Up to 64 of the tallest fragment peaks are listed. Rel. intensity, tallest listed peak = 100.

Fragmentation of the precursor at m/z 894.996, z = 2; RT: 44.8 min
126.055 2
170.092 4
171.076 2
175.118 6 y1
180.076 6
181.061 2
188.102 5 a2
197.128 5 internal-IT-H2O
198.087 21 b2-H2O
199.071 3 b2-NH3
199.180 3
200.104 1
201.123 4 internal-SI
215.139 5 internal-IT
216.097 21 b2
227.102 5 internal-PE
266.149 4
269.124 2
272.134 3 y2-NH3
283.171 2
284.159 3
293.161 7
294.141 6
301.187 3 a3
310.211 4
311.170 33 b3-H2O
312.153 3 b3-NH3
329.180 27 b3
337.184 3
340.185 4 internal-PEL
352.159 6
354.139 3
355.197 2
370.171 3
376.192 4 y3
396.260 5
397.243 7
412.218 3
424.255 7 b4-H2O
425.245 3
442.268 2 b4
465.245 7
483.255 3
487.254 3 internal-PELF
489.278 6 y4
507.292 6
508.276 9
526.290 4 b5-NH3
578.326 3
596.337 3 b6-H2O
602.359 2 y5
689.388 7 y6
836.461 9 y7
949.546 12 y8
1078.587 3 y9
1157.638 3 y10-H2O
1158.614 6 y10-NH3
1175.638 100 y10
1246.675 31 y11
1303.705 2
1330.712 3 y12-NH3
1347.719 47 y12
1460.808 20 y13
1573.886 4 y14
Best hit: QSIITAPELFSILSNR
ID confidence: 99%
Mods: none; Molecular formula: C80H133N21O25; Explained intensity: 79%; Bond coverage: 13 of 15; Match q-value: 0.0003; Neutral mass: 1787.977 Da

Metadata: The biological material was derived from Saccharomyces cerevisiae. The study maps sites on the H3K79 methyltransferase Dot1p that are phosphorylated by the MAP kinase Hog1p, using in vitro kinase assays with dead-kinase controls (Hog1p-K52R, Hog1p-D144A) to rule out co-purified kinases. This entry holds one run: Dot1p purified from a yeast hog1 slt2 double-knockout strain. Sample conditions: material: purified Dot1p protein (gel band). Proteolytic enzyme: trypsin. Instrument: Q Exactive HF.